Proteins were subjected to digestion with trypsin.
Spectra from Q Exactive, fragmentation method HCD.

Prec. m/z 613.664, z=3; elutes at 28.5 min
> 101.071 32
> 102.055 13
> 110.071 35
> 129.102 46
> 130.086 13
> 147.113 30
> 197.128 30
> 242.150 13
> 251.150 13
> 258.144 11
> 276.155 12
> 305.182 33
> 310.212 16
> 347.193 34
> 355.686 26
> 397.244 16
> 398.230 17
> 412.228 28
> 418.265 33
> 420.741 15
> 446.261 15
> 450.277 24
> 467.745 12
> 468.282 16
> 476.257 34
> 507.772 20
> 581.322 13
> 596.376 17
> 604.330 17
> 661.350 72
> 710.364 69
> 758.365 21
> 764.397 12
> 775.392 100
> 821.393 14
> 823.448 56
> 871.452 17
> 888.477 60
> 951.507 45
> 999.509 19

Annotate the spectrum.
imm Q	101.071
imm E	102.055
imm H	110.071
y1-18	129.102
y1-17	130.086
y1	147.113
internal IQ	242.150
internal HI	251.150
y2-18	258.144
y2	276.155
y3	347.193
b6^2	355.686
b7^2	412.228
y4	446.261
b4	450.277
b8-17^2	467.745
b8^2	476.257
b5	581.322
y6	604.330
y7	661.350
b6	710.364
y8-17	758.365
y8	775.392
b7	823.448
y9-17	871.452
y9	888.477
b8	951.507
y10-17	999.509

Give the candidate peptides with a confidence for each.
KAHIMEIQLNGGTVAEK, 0.99

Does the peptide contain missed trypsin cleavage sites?
1, namely after K1.

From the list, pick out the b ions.
b4, b5, b6, b7 and b8.

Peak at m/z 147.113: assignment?
You are looking at y1 at m/z 147.113, which corresponds to the last residue (K), charge 1+.

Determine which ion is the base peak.
Peak m/z 775.392 -> y8: the last 8 residues (NGGTVAEK), charge 1+.